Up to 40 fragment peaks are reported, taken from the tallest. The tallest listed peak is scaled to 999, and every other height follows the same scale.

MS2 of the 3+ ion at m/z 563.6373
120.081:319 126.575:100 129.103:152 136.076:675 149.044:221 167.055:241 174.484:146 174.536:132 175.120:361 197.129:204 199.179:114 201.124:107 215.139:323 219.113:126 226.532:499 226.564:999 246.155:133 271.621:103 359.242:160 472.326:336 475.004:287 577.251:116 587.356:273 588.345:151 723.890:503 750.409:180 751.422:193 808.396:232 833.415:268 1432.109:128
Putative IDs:
#1 ELSQRPDIYDLLAR - almost certain
Modified residues: none | Elemental formula: C74H121N21O24 | Theoretical neutral mass: 1687.8893 Da | Cleavages seen: 7 of 13 | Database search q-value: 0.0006 | Protein: DNA replication licensing factor MCM4 (FOMPIDRAFT_141428, S8F3R6) | Location: 497-510 | Order taken from the database: E1-L2, S3-I8
Fragment ions: 136.08 imm Y, 175.12 y1, 201.12 internal LS, 215.14 a2, 246.16 y2, 359.24 y3, 472.33 y4, 587.36 y5, 723.89 y12++, 750.41 y6, 808.40 b7-H2O

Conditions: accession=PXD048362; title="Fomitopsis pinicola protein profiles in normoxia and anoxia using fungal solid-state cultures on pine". The sample material stems from Fomitopsis pinicola. Proteins were subjected to digestion with trypsin. Instrument: Orbitrap Exploris 480.